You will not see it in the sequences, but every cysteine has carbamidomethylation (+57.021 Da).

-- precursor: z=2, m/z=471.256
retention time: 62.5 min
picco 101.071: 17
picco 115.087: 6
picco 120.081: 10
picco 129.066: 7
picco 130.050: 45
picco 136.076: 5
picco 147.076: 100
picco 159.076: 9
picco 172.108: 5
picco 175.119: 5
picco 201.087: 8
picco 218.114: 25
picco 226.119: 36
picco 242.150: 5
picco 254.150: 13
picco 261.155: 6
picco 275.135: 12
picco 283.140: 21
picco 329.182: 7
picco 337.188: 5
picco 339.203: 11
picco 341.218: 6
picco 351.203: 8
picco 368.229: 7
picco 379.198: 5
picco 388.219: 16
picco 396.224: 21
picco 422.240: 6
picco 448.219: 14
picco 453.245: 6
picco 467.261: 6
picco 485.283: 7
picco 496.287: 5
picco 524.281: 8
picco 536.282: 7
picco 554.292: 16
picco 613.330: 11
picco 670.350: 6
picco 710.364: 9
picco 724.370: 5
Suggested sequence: ASLGPQLGAQ
Confidence: 75%
Next best: ASIGPQLGAQ, 25%
I/L variants: identical fragment masses.
Annotated peaks (best match):
* 147.076 = y1
* 130.050 = y1-NH3
* 226.119 = int PQ
* 218.114 = y2
* 283.140 = int GPQ
* 396.224 = int LGPQ
* 101.071 = imm Q
* 388.219 = y4
* 554.292 = b6
* 254.150 = b3-H2O
* 275.135 = y3
* 339.203 = int PQL
* 613.330 = y6
* 159.076 = b2
* 201.087 = y2-NH3
* 329.182 = b4
* 129.066 = y1-H2O
* 536.282 = b6-H2O
* 467.261 = int PQLGA
* 670.350 = y7
* 242.150 = int QL

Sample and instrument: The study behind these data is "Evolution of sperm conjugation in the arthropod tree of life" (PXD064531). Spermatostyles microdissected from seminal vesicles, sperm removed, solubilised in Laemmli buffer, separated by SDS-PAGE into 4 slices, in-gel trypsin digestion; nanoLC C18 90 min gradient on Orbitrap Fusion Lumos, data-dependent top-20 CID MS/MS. Experimental condition: organism: Cuerna striata; material: spermatostyles (pooled from several males); extract: SDS-PAGE gel slice, in-gel tryptic digest; fraction: gel slice 3. Cleaved with trypsin. The experiment used Orbitrap Fusion Lumos as its mass spectrometer.